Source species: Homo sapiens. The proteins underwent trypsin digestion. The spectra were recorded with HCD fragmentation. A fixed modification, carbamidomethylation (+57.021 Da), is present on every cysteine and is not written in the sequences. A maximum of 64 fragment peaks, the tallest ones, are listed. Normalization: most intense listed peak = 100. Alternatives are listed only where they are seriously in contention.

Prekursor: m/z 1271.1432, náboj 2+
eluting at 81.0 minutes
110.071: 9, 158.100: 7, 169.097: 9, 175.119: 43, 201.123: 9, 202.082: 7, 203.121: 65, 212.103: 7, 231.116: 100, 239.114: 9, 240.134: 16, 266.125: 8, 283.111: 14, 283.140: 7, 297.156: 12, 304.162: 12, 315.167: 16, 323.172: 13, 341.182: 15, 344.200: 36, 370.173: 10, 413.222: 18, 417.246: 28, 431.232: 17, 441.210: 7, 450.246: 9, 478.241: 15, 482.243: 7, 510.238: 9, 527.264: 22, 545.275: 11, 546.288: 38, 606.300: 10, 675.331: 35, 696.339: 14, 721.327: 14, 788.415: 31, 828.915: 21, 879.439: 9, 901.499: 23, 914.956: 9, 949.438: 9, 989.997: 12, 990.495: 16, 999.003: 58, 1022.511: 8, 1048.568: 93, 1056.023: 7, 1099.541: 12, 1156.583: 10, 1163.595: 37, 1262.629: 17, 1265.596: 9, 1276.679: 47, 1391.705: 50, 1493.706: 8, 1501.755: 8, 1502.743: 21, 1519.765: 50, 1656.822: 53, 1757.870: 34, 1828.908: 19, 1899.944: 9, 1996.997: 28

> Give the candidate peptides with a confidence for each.
#1 MVISNPAATHQDIDFLIEEIER (90%)

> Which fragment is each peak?
110.071 → immonium H
169.097 → int(PA)
175.119 → y1+
201.123 → int(IS)
202.082 → int(SN)
203.121 → a2+
212.103 → int(NP)
231.116 → b2+
239.114 → int(TH)
240.134 → int(PAA)
266.125 → int(HQ)
283.140 → int(NPA)
297.156 → int(ISN-H2O)
304.162 → y2+
315.167 → int(ISN)
341.182 → int(PAAT)
344.200 → b3+
370.173 → int(SNPA)
413.222 → b4-H2O+
417.246 → y3+
431.232 → b4+
478.241 → int(PAATH)
527.264 → b5-H2O+
545.275 → b5+
546.288 → y4+
606.300 → int(PAATHQ)
675.331 → y5+
696.339 → b7-NH3+
788.415 → y6+
828.915 → y13++
879.439 → y14++
901.499 → y7+
914.956 → y15++
990.495 → y17-NH3++
999.003 → y17++
1022.511 → b10+
1048.568 → y8+
1056.023 → y18++
1099.541 → y19++
1163.595 → y9+
1262.629 → parent-NH3++
1265.596 → b12+
1276.679 → y10+
1391.705 → y11+
1493.706 → b14+
1501.755 → y12-H2O+
1502.743 → y12-NH3+
1519.765 → y12+
1656.822 → y13+
1757.870 → y14+
1828.908 → y15+
1899.944 → y16+
1996.997 → y17+

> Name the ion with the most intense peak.
m/z 231.116 is assigned as b2+, that is, the first 2 residues (MV), charge 1+.

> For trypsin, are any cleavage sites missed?
There are none.

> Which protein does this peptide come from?
Glutamate decarboxylase 2 (GAD2, Q05329), residues 559 to 580.

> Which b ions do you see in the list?
b2, b3, b4, b5, b10, b12 and b14.